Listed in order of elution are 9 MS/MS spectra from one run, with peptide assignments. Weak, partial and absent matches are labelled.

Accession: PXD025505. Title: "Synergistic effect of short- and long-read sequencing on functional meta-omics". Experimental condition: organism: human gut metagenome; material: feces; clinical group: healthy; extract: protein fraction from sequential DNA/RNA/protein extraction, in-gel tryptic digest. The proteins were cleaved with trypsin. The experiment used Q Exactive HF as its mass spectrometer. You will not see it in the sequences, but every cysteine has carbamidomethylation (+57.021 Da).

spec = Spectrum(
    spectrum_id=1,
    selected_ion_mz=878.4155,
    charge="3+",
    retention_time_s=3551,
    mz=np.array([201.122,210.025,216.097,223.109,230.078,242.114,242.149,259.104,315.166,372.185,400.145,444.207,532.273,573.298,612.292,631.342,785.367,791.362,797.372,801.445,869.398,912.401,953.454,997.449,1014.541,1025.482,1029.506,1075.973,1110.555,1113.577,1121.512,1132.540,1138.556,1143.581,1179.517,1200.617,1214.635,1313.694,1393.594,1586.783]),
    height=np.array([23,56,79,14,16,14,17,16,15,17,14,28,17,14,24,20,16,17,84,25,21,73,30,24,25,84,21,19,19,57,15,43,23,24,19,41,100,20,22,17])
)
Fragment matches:
612.292  y6
797.372  y8
912.401  y9
1025.482  y10
1138.556  y11
216.097  b2
953.454  y19-NH3(2+)
242.149  int GAI
372.185  int NKE
Best match: SQMFSQGNKELDGAIIDGQGASSYK via the M+2 peak
Confidence in the match: weak
Next best: SQMFSQGN[Deamidated]KELDGAIIDGQGASSYK via the M+1 peak (very weak); SQMFSQ[Deamidated]GNKELDGAIIDGQGASSYK via the M+1 peak (very weak)
The 1 Da shift has two readings: isotope or deamidation.
Measured neutral mass: 2632.225 Da (M+2 peak)

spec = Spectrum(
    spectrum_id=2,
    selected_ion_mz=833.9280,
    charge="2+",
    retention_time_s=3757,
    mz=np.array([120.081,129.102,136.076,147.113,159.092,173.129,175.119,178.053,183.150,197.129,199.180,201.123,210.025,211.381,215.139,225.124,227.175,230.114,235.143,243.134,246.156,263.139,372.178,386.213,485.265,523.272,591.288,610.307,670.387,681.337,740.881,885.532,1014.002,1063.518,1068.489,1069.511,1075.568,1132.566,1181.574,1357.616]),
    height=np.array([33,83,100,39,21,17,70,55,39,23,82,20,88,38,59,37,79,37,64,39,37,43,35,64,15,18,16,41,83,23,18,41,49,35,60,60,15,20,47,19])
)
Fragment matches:
175.119  y1
386.213  y3
523.272  y4
610.307  y5
681.337  y6
1068.489  y9
1181.574  y10
591.288  y10(2+)
243.134  b2
372.178  b3
485.265  b4
225.124  b2-H2O
215.139  a2
Best match: ELELLNCLASHPNR via the M+1 peak
Confidence in the match: very strong
Next best: -
Modifications: only the fixed ones
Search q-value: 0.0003
Measured neutral mass: 1665.841 Da (M+1 peak)

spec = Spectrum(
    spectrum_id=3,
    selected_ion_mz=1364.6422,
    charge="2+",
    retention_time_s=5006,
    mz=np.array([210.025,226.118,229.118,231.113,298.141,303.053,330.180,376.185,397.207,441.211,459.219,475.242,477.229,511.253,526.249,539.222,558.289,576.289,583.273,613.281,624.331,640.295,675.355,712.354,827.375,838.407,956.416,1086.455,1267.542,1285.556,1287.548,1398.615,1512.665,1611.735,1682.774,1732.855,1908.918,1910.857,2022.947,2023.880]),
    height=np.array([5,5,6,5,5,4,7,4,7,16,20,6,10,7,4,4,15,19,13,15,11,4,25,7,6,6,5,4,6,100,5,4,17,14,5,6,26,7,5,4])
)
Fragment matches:
397.207  y3
526.249  y4
613.281  y5
712.354  y6
827.375  y7
956.416  y8
1285.556  y11
1682.774  y15
229.118  b2
376.185  b3
477.229  b4
1267.542  y11-H2O
459.219  b4-H2O
558.289  b5-H2O
298.141  int PEA
511.253  int PEAVN
624.331  int PEAVNI
Best match: EVFTVENPEAVNIPMTEDVSESYK via the M+1 peak
Confidence in the match: very strong
Next best: -
Modifications: none
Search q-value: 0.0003
Measured neutral mass: 2727.270 Da (M+1 peak)

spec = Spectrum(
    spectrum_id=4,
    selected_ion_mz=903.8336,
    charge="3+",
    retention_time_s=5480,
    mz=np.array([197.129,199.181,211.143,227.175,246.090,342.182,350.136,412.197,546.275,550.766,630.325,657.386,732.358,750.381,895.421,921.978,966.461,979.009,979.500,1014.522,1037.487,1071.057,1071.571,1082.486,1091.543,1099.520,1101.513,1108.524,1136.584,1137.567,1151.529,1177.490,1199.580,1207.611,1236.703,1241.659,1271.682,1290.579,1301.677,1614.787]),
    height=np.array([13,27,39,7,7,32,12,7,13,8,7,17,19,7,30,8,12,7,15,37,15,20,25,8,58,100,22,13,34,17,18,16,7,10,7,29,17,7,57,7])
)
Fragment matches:
732.358  y7
895.421  y8
1091.543  y10
546.275  y10(2+)
1301.677  y12
921.978  y17(2+)
979.009  y18(2+)
1014.522  y19(2+)
1071.057  y20(2+)
1136.584  y21(2+)
1241.659  y23(2+)
227.175  b2
199.181  a2
197.129  int PV
211.143  int IP
342.182  int PLM
Best match: LIPLMIANALNDKPLPVYGTGENVR via the M+1 peak
Confidence in the match: strong
Next best: -
Modifications: none
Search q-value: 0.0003
Measured neutral mass: 2708.479 Da (M+1 peak)

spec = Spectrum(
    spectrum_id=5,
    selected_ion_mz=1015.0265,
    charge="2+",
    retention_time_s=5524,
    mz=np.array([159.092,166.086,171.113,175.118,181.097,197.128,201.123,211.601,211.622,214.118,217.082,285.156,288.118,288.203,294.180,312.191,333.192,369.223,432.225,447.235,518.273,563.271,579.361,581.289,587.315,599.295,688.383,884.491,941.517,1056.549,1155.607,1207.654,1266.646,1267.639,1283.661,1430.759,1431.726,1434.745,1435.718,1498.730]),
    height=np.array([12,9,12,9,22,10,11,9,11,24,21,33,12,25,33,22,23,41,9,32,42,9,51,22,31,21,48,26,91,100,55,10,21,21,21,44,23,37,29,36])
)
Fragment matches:
333.192  y2
447.235  y3
518.273  y4
688.383  y6
884.491  y8
941.517  y9
1056.549  y10
1155.607  y11
1283.661  y12
1430.759  y13
217.082  b2
288.118  b3
599.295  b6
1266.646  y12-NH3
581.289  b6-H2O
171.113  int GL
197.128  int PV
294.180  int PTL-H2O
312.191  int PTL
587.315  int PTLFQ
159.092  immonium W
1267.639  y12-NH3+i
Best match: SEAPTLFQVN[Deamidated]GPVGLANWK
Confidence in the match: very strong
Next best: -
Modifications: deamidation on N10
Error: +3.4 ppm
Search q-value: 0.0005
Measured neutral mass: 2028.038 Da

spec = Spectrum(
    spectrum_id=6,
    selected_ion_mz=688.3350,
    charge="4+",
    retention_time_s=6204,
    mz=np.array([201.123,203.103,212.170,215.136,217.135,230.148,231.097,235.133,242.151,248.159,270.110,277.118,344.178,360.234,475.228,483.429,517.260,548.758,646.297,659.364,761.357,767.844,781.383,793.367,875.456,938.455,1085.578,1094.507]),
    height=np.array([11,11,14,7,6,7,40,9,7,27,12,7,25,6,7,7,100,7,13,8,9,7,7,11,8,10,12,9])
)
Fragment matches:
248.159  y2
517.260  y5
646.297  y6
793.367  y7
1094.507  y10
231.097  b2
344.178  b3
475.228  b4
761.357  b7
230.148  y2-H2O
203.103  a2
201.123  int SL
270.110  int PGD
277.118  int FE
Best match: TELMQASLDQSVTHLMGLFEPGDTK via the M+2 peak
Confidence in the match: weak
Next best: TELMQASLDQ[Deamidated]SVTHLMGLFEPGDTK via the M+1 peak (very weak); TELMQ[Deamidated]ASLDQSVTHLMGLFEPGDTK via the M+1 peak (very weak)
The 1 Da shift has two readings: isotope or deamidation.
Measured neutral mass: 2749.311 Da (M+2 peak)

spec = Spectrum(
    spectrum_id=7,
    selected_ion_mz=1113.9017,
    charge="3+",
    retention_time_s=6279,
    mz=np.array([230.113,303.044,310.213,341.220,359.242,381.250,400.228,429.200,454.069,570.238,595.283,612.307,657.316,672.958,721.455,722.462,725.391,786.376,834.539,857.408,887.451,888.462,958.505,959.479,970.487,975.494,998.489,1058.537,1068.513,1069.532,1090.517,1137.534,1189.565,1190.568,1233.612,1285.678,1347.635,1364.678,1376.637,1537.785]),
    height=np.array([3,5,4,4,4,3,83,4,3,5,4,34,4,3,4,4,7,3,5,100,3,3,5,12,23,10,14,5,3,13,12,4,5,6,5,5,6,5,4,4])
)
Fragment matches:
359.242  y3
857.408  y8
429.200  y8(2+)
970.487  y9
1347.635  y12
341.220  b3
721.455  b7
834.539  b8
1537.785  b14
786.376  y14-H2O(2+)
310.213  int PIV
381.250  int PIVA
570.238  int PDEID
722.462  b7+i
Best match: LNIPIVAIVDTNCNPDEIDYVIPGNDDAIR via the M+1 peak
Confidence in the match: strong
Next best: -
Modifications: only the fixed ones
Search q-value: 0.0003
Measured neutral mass: 3338.683 Da (M+1 peak)

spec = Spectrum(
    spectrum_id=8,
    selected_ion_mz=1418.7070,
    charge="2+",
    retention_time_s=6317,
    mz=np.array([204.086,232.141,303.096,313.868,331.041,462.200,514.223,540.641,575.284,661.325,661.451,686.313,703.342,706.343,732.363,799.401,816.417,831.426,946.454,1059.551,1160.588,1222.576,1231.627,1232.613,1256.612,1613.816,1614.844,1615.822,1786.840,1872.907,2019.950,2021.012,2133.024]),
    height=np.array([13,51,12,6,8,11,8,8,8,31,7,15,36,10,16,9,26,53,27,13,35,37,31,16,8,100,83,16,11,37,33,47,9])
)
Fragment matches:
232.141  y2
661.325  y7
732.363  y8
831.426  y9
946.454  y10
1059.551  y11
1160.588  y12
1231.627  y13
1613.816  y16
1872.907  y19
2019.950  y20
2133.024  y21
575.284  b5
703.342  b6
816.417  b7
1222.576  b11
686.313  b6-NH3
799.401  b7-NH3
462.200  int PSYN
Best match: IPSYNQLFSGDPVWATLDVAGTGVDGR via the M+1 peak
Confidence in the match: very strong
Next best: -
Modifications: none
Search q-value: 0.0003
Measured neutral mass: 2835.399 Da (M+1 peak)

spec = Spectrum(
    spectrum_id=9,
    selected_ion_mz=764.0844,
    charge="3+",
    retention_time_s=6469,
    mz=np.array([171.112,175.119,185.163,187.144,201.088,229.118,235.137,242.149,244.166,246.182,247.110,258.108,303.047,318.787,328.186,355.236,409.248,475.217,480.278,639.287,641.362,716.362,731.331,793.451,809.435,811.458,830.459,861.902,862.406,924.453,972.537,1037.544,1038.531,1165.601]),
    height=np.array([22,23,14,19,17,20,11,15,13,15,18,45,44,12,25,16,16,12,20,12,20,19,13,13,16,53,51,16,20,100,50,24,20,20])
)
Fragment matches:
246.182  y2
409.248  y3
480.278  y4
809.435  y7
924.453  y8
1037.544  y9
1165.601  y11
171.112  b2
355.236  b4
641.362  b7
811.458  b9
793.451  b9-H2O
201.088  int AE
229.118  int LD
242.149  int GIA
258.108  int AEG
Best match: IGIASQALGIAEGALDETVAYVK via the M+1 peak
Confidence in the match: very strong
Next best: -
Modifications: none
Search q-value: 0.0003
Measured neutral mass: 2289.231 Da (M+1 peak)